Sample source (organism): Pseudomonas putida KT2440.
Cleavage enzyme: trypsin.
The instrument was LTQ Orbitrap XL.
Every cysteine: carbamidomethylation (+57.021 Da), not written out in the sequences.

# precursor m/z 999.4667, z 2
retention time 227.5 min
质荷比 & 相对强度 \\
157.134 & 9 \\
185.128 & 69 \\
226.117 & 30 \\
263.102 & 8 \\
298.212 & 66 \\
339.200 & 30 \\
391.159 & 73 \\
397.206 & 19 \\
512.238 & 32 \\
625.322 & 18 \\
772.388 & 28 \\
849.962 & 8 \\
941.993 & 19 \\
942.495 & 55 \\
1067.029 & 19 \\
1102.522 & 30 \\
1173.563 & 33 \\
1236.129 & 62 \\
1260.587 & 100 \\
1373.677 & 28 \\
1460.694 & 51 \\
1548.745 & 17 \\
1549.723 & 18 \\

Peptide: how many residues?
The peptide has 17 residues.

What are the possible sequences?
FDQFSLSACGLFLDYSK
Probability: 99%

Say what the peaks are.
{"b2": 263.102, "b3": 391.159, "y3": 397.206, "y4": 512.238, "y5": 625.322, "y6": 772.388, "y8": 942.495, "y9": 1102.522, "y10": 1173.563, "y11": 1260.587, "y12": 1373.677, "y13": 1460.694}

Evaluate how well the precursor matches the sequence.
theoretical_mz=999.4693; error=-2.6 ppm.

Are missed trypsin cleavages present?
No, none.

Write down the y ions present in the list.
y3, y4, y5, y6, y8, y9, y10, y11, y12 and y13.

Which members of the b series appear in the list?
b2 and b3.